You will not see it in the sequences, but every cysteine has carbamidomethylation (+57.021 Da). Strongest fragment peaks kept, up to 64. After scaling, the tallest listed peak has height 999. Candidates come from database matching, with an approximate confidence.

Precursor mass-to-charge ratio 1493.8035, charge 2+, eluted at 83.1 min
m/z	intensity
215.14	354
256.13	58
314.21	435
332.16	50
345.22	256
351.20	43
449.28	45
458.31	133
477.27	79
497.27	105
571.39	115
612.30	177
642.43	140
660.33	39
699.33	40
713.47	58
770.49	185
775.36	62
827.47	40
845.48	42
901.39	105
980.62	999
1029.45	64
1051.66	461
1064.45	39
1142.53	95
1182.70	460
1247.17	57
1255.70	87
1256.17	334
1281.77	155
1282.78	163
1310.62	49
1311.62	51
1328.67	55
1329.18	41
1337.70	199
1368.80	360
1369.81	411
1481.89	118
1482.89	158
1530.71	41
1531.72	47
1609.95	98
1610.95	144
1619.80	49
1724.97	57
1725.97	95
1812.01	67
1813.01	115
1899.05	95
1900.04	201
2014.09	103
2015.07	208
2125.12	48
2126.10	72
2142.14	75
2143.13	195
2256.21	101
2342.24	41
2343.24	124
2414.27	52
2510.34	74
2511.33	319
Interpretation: TLVYPASLQDSSDQLSVMAPLGAALLGLR
Reliability: 99%
Monoisotopic mass: 2985.5845 Da
Error: +2.7 ppm
Matched intensity: 70%
Backbone bonds with an ion: 21 of 28
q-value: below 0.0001
Protein match: Regulator of nucleoside diphosphate kinase (rnk, A0A6L9JLE4)
Protein positions: 74-102
Organism: Photorhabdus laumondii
Observed mass: 2985.592 Da
Order not shown by the fragments: T1-L2, P5-A6, S7-L8, Q9-D10, P20-L21, G27-R29
Annotated peaks: 345.22 = y(3), 458.31 = y(4), 571.39 = y(5), 642.43 = y(6), 713.47 = y(7), 770.49 = y(8), 980.62 = y(10), 1051.66 = y(11), 1182.70 = y(12), 1281.77 = y(13), 1368.80 = y(14), 1481.89 = y(15), 1609.95 = y(16), 1724.97 = y(17), 1812.01 = y(18), 1899.05 = y(19), 2342.24 = y(23), 2510.34 = y(25), 215.14 = b(2), 314.21 = b(3), 477.27 = b(4), 845.48 = b(8), 827.47 = b(8)-H2O, 449.28 = a(4), 256.13 = int. PAS, 332.16 = int. YPA, 497.27 = int. PASLQ, 612.30 = int. PASLQD, 1282.78 = y(13)+i, 1369.81 = y(14)+i, 1482.89 = y(15)+i, 1610.95 = y(16)+i, 1725.97 = y(17)+i, 1813.01 = y(18)+i, 1900.04 = y(19)+i

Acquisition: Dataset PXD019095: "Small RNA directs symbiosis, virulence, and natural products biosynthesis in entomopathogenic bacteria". Source species: Photorhabdus laumondii. Cleavage enzyme: trypsin. Data acquired on Q Exactive.